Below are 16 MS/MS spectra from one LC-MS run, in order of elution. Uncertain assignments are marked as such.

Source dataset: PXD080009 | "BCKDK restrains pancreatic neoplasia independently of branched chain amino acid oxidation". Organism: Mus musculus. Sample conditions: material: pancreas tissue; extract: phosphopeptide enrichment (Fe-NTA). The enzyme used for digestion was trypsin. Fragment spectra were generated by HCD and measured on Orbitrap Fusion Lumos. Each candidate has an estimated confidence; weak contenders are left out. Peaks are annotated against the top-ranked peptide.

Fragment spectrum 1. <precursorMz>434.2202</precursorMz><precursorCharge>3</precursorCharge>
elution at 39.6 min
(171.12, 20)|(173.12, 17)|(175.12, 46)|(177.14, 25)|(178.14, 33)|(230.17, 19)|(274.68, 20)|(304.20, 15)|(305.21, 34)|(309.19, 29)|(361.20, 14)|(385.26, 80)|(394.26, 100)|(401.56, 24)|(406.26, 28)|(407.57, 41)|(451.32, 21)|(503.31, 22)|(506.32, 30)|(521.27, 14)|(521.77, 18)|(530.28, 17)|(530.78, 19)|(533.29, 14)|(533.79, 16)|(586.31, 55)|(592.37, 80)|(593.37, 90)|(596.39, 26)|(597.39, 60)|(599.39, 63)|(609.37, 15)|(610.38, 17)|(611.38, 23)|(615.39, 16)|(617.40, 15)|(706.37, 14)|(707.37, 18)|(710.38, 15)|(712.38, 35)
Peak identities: 175.12 = y1, 361.20 = y2, 586.31 = y4, 274.68 = b2²⁺, 309.19 = b3-H3PO4²⁺, 401.56 = precursor-H3PO4³⁺, 305.21 = whole tag
Likeliest peptide: [TMTpro]-SRS[Phospho]PQWR
Match confidence: highly likely, 90%

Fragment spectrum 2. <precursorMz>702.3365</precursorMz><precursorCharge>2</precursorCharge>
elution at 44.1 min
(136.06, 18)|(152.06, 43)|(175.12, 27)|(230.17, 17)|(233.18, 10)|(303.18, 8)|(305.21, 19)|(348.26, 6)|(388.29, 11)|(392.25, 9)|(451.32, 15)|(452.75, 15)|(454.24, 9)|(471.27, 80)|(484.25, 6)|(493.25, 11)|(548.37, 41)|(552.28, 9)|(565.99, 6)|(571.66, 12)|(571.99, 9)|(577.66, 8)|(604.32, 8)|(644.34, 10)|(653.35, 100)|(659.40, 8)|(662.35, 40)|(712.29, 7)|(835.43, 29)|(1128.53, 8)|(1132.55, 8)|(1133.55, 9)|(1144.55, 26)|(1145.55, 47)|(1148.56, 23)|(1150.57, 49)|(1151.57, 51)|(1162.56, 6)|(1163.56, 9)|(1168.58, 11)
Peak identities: 175.12 = y1, 303.18 = y2, 471.27 = y4, 392.25 = b1, 552.28 = b2, 454.24 = y4-NH3, 835.43 = b5-H3PO4, 653.35 = precursor-H3PO4²⁺, 305.21 = whole tag
Likeliest peptide: [TMTpro]-SC[Carbamidomethyl]TLS[Phospho]PAQR
Match confidence: highly likely, 95%
Other candidates: [TMTpro]-SC[Carbamidomethyl]T[Phospho]LSPAQR [less likely, 5%]
The site of the modification is ambiguous.

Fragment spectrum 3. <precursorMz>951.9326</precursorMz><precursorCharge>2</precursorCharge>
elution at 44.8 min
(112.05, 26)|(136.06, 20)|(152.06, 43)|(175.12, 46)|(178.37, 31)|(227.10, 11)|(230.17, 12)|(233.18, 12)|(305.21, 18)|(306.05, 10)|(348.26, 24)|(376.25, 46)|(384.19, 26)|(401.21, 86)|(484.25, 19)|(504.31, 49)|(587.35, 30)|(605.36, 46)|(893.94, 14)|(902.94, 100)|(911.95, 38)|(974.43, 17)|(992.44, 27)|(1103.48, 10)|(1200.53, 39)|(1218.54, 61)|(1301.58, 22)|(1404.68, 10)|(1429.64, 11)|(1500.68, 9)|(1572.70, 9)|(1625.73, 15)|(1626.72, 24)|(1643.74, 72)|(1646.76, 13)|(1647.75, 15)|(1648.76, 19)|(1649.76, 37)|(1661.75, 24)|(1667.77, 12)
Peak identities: 175.12 = y1, 401.21 = y3, 376.25 = b1, 504.31 = b2, 605.36 = b3, 384.19 = y3-NH3, 484.25 = y4-H3PO4, 974.43 = y9-H3PO4, 1103.48 = y10-H3PO4, 1200.53 = y11-H3PO4, 1301.58 = y12-H3PO4, 1429.64 = y13-H3PO4, 587.35 = b3-H2O, 1404.68 = b11-H3PO4, 348.26 = a1, 902.94 = precursor-H3PO4²⁺, 227.10 = int PE, 305.21 = whole tag
Likeliest peptide: [TMTpro]-AQTPESC[Carbamidomethyl]GSVT[Phospho]PER
Match confidence: highly likely, 85%

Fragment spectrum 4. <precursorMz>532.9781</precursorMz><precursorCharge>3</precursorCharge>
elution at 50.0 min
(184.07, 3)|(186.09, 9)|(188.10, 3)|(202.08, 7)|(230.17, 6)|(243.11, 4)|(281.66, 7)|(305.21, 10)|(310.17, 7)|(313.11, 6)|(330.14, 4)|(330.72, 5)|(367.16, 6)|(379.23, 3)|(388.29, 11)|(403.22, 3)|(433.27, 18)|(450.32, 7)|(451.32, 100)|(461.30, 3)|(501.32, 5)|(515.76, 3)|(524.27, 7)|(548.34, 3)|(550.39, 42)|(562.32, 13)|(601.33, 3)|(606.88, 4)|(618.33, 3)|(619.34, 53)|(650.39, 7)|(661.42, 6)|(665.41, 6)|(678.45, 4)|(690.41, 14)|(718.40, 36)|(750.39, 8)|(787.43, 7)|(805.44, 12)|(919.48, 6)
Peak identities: 451.32 = y1, 550.39 = y2, 678.45 = y3, 433.27 = b1, 562.32 = b2, 619.34 = b3, 718.40 = b4, 805.44 = b5, 919.48 = b6, 661.42 = y3-NH3, 601.33 = b3-H2O, 787.43 = b5-H2O, 690.41 = a4, 184.07 = int SN-H2O, 202.08 = int SN, 243.11 = int NQ, 330.14 = int SNQ, 305.21 = whole tag
Likeliest peptide: [TMTpro]-QEGVSNQVK[TMTpro]
Match confidence: almost certain, 99%

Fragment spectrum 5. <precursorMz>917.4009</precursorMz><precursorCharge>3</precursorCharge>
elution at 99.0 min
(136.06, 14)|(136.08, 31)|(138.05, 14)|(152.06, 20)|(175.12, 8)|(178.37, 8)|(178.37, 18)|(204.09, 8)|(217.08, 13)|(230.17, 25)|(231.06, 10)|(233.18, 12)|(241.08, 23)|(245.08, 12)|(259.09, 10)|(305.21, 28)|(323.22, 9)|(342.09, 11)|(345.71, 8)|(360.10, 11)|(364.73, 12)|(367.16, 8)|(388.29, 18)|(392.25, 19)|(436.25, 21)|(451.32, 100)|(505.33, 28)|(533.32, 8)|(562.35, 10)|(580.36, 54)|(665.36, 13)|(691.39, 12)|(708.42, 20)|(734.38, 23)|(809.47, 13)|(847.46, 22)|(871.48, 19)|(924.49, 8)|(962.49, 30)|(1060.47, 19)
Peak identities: 451.32 = y1, 580.36 = y2, 708.42 = y3, 809.47 = y4, 924.49 = y5, 392.25 = b1, 505.33 = b2, 665.36 = b3, 1060.47 = b6, 562.35 = y2-H2O, 691.39 = y3-NH3, 345.71 = y3-H2O²⁺, 734.38 = b4-H3PO4, 847.46 = b5-H3PO4, 962.49 = b6-H3PO4, 217.08 = int DT, 231.06 = int DD, 245.08 = int ED, 342.09 = int EDD-H2O, 360.10 = int EDD, 136.08 = Y immonium, 305.21 = whole tag
Likeliest peptide: [TMTpro]-SLC[Carbamidomethyl]S[Phospho]LDYEDDEDDTQEK[TMTpro]
Match confidence: almost certain, 99%

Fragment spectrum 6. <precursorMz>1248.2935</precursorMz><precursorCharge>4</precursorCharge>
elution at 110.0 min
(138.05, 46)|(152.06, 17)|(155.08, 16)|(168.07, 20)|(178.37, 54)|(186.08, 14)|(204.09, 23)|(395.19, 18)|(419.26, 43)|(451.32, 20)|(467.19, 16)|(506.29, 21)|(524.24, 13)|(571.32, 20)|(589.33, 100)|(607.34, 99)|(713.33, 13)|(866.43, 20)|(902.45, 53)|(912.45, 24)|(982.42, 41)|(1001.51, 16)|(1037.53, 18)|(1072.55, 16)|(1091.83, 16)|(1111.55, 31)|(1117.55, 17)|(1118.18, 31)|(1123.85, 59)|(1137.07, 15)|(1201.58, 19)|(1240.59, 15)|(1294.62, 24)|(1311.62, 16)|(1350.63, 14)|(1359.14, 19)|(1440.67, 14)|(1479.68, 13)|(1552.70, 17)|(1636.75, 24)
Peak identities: 912.45 = y8, 1111.55 = y10, 1240.59 = y11, 1311.62 = y12, 1440.67 = y13, 1001.51 = y15²⁺, 1072.55 = y17²⁺, 1137.07 = y18²⁺, 1201.58 = y19²⁺, 1294.62 = y21²⁺, 1359.14 = y22²⁺, 1552.70 = y25²⁺, 1636.75 = y27²⁺, 1123.85 = y28³⁺, 419.26 = b1, 506.29 = b2, 607.34 = b3, 1350.63 = y22-NH3²⁺, 1479.68 = y24-NH3²⁺, 589.33 = b3-H2O, 902.45 = b6-H3PO4, 982.42 = b6-H2O, 155.08 = int GP, 395.19 = int PPAE, 524.24 = int PPAEE
Likeliest peptide: [TMTpro]-NSTPS[Phospho]EPDS[Phospho]GQGPPAEEEEGEEEAAK[TMTpro]EEAEAQGVRDHESL
Match confidence: more likely than not, 70%
Other candidates: [TMTpro]-NST[Phospho]PSEPDS[Phospho]GQGPPAEEEEGEEEAAK[TMTpro]EEAEAQGVRDHESL [less likely, 20%]
The site of the modification is ambiguous.

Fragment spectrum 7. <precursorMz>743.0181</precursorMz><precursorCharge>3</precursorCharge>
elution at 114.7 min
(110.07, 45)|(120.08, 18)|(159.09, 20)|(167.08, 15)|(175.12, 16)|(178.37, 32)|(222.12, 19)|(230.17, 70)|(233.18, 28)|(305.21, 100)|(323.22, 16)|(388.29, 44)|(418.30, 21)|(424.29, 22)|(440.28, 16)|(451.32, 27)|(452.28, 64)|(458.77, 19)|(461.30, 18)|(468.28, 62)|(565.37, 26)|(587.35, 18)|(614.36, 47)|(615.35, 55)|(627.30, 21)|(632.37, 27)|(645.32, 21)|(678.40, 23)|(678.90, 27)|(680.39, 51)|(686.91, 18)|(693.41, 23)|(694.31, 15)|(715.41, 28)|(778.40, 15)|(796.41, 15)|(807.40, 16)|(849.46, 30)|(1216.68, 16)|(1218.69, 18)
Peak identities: 175.12 = y1, 694.31 = y5, 807.40 = y6, 418.30 = b1, 693.41 = b4, 849.46 = b6-H3PO4, 120.08 = F immonium, 305.21 = whole tag
Likeliest peptide: [TMTpro]-LSTSS[Phospho]SISSADLFDEQR
Match confidence: less likely, 30%
Other candidates: [TMTpro]-LSTSSS[Phospho]ISSADLFDEQR [less likely, 20%]; [TMTpro]-LSTSSSIS[Phospho]SADLFDEQR [less likely, 20%]; [TMTpro]-LSTSSSISS[Phospho]ADLFDEQR [less likely, 15%]
The site of the modification is ambiguous.

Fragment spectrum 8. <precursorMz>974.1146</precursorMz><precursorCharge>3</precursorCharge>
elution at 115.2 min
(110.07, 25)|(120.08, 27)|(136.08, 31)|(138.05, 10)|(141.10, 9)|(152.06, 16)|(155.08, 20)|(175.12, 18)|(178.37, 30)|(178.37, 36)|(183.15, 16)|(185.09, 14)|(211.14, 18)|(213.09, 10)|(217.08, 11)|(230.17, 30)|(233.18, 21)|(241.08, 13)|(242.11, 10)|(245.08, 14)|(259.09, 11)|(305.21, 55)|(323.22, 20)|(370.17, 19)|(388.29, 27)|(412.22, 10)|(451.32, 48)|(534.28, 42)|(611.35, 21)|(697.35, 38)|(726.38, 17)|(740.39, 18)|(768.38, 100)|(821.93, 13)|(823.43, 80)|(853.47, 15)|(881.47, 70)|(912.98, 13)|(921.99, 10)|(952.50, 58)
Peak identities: 451.32 = y1, 611.35 = y2, 726.38 = y3, 823.43 = y4, 412.22 = y4²⁺, 534.28 = b3, 697.35 = b4, 768.38 = b5, 881.47 = b6, 952.50 = b7, 740.39 = a5, 853.47 = a6, 155.08 = int PG, 183.15 = int LP-CO, 185.09 = int PD-CO, 211.14 = int LP, 213.09 = int PD, 136.08 = Y immonium, 305.21 = whole tag
Likeliest peptide: [TMTpro]-GGDYALAPGS[Phospho]QTSDLS[Phospho]LPDC[Carbamidomethyl]K[TMTpro]
Match confidence: less likely, 35%
Other candidates: [TMTpro]-GGDYALAPGSQTS[Phospho]DLS[Phospho]LPDC[Carbamidomethyl]K[TMTpro] [less likely, 20%]; [TMTpro]-GGDYALAPGS[Phospho]QTS[Phospho]DLSLPDC[Carbamidomethyl]K[TMTpro] [less likely, 15%]; [TMTpro]-GGDYALAPGSQT[Phospho]SDLS[Phospho]LPDC[Carbamidomethyl]K[TMTpro] [less likely, 10%]
The site of the modification is ambiguous.

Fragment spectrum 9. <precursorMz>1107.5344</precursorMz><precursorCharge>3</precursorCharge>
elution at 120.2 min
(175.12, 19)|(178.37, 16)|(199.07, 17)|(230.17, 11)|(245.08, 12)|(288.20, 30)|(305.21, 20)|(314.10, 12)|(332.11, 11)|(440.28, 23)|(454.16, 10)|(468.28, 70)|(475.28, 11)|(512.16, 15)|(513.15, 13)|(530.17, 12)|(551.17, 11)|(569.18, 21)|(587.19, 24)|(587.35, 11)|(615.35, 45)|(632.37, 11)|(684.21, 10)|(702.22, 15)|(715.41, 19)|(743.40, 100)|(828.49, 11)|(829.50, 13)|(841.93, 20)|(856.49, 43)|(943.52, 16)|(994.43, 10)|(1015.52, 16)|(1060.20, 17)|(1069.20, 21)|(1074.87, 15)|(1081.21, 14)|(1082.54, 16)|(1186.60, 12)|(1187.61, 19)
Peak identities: 175.12 = y1, 288.20 = y2, 1015.52 = y8, 841.93 = y13²⁺, 1082.54 = y18²⁺, 475.28 = b2-H3PO4, 1074.87 = precursor-H3PO4³⁺, 305.21 = whole tag
Likeliest peptide: [TMTpro]-TS[Phospho]PDSERPPASEPVWERPWSVEEIR
Match confidence: about even, 60%
Other candidates: [TMTpro]-T[Phospho]SPDSERPPASEPVWERPWSVEEIR [less likely, 20%]; [TMTpro]-TSPDS[Phospho]ERPPASEPVWERPWSVEEIR [less likely, 5%]
The site of the modification is ambiguous.

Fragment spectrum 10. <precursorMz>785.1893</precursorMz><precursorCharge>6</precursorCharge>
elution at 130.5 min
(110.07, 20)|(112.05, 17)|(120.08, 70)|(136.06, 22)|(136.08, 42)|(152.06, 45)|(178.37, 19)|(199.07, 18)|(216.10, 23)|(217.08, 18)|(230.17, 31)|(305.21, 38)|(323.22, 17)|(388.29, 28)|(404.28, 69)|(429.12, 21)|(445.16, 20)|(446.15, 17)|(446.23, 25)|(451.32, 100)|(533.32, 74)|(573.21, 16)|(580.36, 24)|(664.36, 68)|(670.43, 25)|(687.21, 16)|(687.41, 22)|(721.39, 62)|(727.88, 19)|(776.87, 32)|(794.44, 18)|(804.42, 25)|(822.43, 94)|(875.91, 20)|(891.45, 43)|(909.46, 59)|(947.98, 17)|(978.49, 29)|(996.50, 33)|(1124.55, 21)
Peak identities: 451.32 = y1, 580.36 = y2, 120.08 = F immonium, 305.21 = whole tag
Likeliest peptide: [TMTpro]-LEDQM[Oxidation]QEDREEGSFTEGLS[Phospho]EASLPSGLMEGSAEDAEK[TMTpro]
Match confidence: less likely, 20%
Other candidates: [TMTpro]-LEDQMQEDREEGSFTEGLSEASLPSGLM[Oxidation]EGS[Phospho]AEDAEK[TMTpro] [less likely, 10%]; [TMTpro]-LEDQMQEDREEGSFTEGLSEASLPS[Phospho]GLM[Oxidation]EGSAEDAEK[TMTpro] [less likely, 5%]; [TMTpro]-LEDQMQEDREEGSFTEGLSEAS[Phospho]LPSGLM[Oxidation]EGSAEDAEK[TMTpro] [less likely, 5%]
The site of the modification is ambiguous.

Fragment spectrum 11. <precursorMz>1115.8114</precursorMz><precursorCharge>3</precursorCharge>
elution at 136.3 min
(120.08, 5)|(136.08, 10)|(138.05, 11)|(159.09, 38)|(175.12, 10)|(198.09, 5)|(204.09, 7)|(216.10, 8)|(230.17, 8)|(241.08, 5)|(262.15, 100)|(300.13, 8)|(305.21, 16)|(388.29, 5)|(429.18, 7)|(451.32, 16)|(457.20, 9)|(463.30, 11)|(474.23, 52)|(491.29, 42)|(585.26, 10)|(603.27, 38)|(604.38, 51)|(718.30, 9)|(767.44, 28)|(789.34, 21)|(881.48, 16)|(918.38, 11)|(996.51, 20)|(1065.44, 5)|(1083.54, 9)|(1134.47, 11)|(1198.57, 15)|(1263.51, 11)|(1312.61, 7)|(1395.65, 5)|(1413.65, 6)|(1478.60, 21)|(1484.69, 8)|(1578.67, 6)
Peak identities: 175.12 = y1, 262.15 = y2, 474.23 = y4, 603.27 = y5, 718.30 = y6, 789.34 = y7, 918.38 = y8, 1065.44 = y9, 491.29 = b1, 604.38 = b2, 767.44 = b3, 881.48 = b4, 996.51 = b5, 1083.54 = b6, 1198.57 = b7, 1312.61 = b9, 1413.65 = b10, 1484.69 = b11, 457.20 = y4-NH3, 585.26 = y5-H2O, 1134.47 = y10-H3PO4, 1263.51 = y11-H3PO4, 1478.60 = y13-H3PO4, 1395.65 = b10-H2O, 463.30 = a1, 198.09 = int SQ-H2O, 216.10 = int SQ, 120.08 = F immonium, 136.08 = Y immonium, 159.09 = W immonium, 305.21 = whole tag
Likeliest peptide: [TMTpro]-WIYNDSDGGTAWVSQES[Phospho]FEADEPDSR
Match confidence: highly likely, 95%

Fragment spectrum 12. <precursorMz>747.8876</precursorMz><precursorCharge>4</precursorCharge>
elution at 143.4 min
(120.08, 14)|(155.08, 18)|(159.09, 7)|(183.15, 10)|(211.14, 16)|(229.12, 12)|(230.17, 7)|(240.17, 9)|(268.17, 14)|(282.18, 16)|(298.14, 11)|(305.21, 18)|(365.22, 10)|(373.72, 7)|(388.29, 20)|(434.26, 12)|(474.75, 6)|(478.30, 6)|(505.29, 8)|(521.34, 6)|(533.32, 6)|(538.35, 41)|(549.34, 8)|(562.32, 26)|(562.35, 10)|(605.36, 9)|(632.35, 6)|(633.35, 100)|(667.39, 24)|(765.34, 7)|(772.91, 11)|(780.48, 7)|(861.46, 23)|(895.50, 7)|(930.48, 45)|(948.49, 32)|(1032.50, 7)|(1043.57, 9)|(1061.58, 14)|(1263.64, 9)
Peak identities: 538.35 = y2, 667.39 = y3, 780.48 = y4, 895.50 = y5, 434.26 = b1, 505.29 = b2, 562.32 = b3, 633.35 = b4, 861.46 = b6, 948.49 = b7, 1061.58 = b8, 930.48 = b7-H2O, 1043.57 = b8-H2O, 605.36 = a4, 155.08 = int PG, 183.15 = int LP-CO, 211.14 = int LP, 229.12 = int LD, 268.17 = int LPG, 282.18 = int PLA, 365.22 = int PGIP, 478.30 = int PGIPL, 549.34 = int PGIPLA, 562.35 = int EK[TMTpro], 305.21 = whole tag
Likeliest peptide: [TMTpro]-EAGALDSLPGIPLATS[Phospho]SEDLEK[TMTpro]S
Match confidence: about even, 40%
Other candidates: [TMTpro]-EAGALDSLPGIPLATSS[Phospho]EDLEK[TMTpro]S [about even, 40%]; [TMTpro]-EAGALDSLPGIPLAT[Phospho]SSEDLEK[TMTpro]S [less likely, 15%]
The site of the modification is ambiguous.

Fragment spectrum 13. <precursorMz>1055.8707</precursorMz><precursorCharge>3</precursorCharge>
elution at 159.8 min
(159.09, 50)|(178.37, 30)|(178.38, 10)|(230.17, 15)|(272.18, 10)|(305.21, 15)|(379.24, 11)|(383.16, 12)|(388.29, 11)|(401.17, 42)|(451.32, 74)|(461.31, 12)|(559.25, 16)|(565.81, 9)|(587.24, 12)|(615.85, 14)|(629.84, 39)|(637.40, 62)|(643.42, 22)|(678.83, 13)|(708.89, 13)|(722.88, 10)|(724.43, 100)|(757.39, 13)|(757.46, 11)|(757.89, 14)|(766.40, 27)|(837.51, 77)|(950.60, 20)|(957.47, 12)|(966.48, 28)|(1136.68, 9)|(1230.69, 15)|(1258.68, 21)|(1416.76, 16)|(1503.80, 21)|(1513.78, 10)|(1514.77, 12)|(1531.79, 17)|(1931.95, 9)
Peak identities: 451.32 = y1, 637.40 = y2, 724.43 = y3, 837.51 = y4, 950.60 = y5, 1136.68 = y6, 461.31 = b1, 678.83 = b10²⁺, 643.42 = b3-H3PO4, 757.46 = b4-H3PO4, 379.24 = b4-H3PO4²⁺, 565.81 = b9-H3PO4²⁺, 1258.68 = b10-H3PO4, 629.84 = b10-H3PO4²⁺, 722.88 = b11-H3PO4²⁺, 1531.79 = b12-H3PO4, 766.40 = b12-H3PO4²⁺, 1931.95 = b16-H3PO4, 966.48 = b16-H3PO4²⁺, 401.17 = int PTSD, 587.24 = int PTSDW, 159.09 = W immonium, 305.21 = whole tag
Likeliest peptide: [TMTpro]-RLS[Phospho]NASASGQWSPTSDWILSWK[TMTpro]
Match confidence: highly likely, 90%

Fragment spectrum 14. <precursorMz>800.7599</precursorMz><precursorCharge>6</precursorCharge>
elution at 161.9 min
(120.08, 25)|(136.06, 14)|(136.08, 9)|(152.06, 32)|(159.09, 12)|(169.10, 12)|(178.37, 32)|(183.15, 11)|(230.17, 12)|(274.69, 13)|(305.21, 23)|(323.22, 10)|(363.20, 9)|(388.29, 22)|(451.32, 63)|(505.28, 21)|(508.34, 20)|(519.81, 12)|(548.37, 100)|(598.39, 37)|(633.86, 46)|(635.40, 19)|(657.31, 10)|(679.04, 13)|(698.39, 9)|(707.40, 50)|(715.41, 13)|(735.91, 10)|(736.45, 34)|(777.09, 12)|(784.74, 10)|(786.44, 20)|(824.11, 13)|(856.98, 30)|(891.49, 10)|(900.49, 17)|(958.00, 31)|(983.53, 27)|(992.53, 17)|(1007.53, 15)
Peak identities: 451.32 = y1, 548.37 = y2, 274.69 = y2²⁺, 635.40 = y3, 736.45 = y4, 519.81 = b4²⁺, 633.86 = b6²⁺, 707.40 = b7²⁺, 856.98 = b9²⁺, 900.49 = b10²⁺, 698.39 = b7-H2O²⁺, 891.49 = b10-H2O²⁺, 992.53 = b12-H3PO4²⁺, 169.10 = int PA, 363.20 = int PPPA, 505.28 = int PPPAAA, 657.31 = int PSTEEL, 120.08 = F immonium, 159.09 = W immonium, 305.21 = whole tag
Likeliest peptide: [TMTpro]-K[TMTpro]GEDLDFWLSTT[Phospho]PPPAAAPIPAPSTEELAASTITSPK[TMTpro]
Match confidence: less likely, 35%
Other candidates: [TMTpro]-K[TMTpro]GEDLDFWLS[Phospho]TTPPPAAAPIPAPSTEELAASTITSPK[TMTpro] [less likely, 25%]; [TMTpro]-K[TMTpro]GEDLDFWLSTTPPPAAAPIPAPSTEELAAS[Phospho]TITSPK[TMTpro] [less likely, 10%]; [TMTpro]-K[TMTpro]GEDLDFWLST[Phospho]TPPPAAAPIPAPSTEELAASTITSPK[TMTpro] [less likely, 5%]
The site of the modification is ambiguous.

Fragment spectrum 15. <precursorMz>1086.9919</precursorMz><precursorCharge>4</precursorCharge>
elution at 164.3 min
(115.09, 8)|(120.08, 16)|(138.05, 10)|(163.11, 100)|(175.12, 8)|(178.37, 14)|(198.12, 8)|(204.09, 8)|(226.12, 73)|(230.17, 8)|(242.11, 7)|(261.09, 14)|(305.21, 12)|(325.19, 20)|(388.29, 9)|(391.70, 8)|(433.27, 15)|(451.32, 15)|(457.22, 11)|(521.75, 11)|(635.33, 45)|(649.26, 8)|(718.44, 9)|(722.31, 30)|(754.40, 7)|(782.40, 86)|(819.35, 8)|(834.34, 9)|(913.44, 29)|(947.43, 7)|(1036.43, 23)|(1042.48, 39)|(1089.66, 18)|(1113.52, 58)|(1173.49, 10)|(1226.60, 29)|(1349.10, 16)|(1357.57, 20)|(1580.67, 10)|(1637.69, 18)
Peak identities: 175.12 = y1, 722.31 = y6, 1036.43 = y10, 1173.49 = y11, 1357.57 = y13, 433.27 = b1, 635.33 = b3, 782.40 = b4, 913.44 = b5, 1042.48 = b6, 1113.52 = b7, 1226.60 = b8, 1580.67 = y16-H3PO4, 1637.69 = y17-H3PO4, 819.35 = y17-H3PO4²⁺, 1349.10 = y27-H3PO4²⁺, 754.40 = a4, 198.12 = int PQ-CO, 226.12 = int PQ, 242.11 = int PGS, 261.09 = int ME, 325.19 = int PQV, 649.26 = int PGSFME, 120.08 = F immonium, 305.21 = whole tag
Likeliest peptide: [TMTpro]-QSDFMEALPQVPGSFMEGQLLGPGS[Phospho]PSHGAADC[Carbamidomethyl]GGC[Carbamidomethyl]LR
Match confidence: highly likely, 90%

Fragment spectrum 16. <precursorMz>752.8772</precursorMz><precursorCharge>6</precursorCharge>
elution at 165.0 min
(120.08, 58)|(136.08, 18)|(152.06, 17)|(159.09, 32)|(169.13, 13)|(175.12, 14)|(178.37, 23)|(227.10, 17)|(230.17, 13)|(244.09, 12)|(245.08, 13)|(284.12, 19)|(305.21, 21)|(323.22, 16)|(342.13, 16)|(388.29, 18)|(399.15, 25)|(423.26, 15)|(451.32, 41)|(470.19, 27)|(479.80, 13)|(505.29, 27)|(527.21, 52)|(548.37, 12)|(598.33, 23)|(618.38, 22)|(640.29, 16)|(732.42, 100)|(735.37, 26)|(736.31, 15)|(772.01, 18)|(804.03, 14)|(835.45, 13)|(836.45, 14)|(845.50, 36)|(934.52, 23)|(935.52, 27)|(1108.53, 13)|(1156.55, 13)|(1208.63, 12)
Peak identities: 175.12 = y1, 598.33 = y5, 804.03 = y21³⁺, 505.29 = b2, 618.38 = b3, 732.42 = b4, 845.50 = b5, 1156.55 = y21-H3PO4²⁺, 159.09 = W immonium, 305.21 = whole tag
Likeliest peptide: [TMTpro]-EALNIIGDISTSTVSTPVPPPVDDTWLQNTSGHS[Phospho]PTPQR
Match confidence: about even, 45%
Other candidates: [TMTpro]-EALNIIGDISTSTVSTPVPPPVDDTWLQNTS[Phospho]GHSPTPQR [less likely, 10%]
The site of the modification is ambiguous.